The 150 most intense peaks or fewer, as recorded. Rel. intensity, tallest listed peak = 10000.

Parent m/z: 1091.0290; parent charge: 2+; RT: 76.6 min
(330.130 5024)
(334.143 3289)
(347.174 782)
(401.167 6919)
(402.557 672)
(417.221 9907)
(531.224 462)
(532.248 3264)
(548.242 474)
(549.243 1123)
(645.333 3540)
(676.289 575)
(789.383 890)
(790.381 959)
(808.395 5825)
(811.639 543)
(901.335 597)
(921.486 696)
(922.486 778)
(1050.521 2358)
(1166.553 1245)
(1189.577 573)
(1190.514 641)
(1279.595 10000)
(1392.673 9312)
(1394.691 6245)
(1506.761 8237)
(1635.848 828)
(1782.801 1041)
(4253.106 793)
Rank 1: DDVAFQIINDELYLDGNAR (high, 99%)
Molecular formula: C95H145N25O34
Monoisotopic mass: 2180.0386 Da
Intensity explained: 70%
Cleavages seen: 12 of 18
Neutral mass: 2180.043 Da
Assigned peaks: b3 at 330.130 | internal AFQ at 347.174 | b4 at 401.167 | y4 at 417.221 | y5 at 532.248 | b5 at 548.242 | y6 at 645.333 | b6 at 676.289 | b7 at 789.383 | y7-H2O at 790.381 | y7 at 808.395 | y8 at 921.486 | y8+i at 922.486 | y9 at 1050.521 | y11 at 1279.595 | y12 at 1392.673

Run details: Experimental condition: organism: Bacillus sp. Cleaved with trypsin.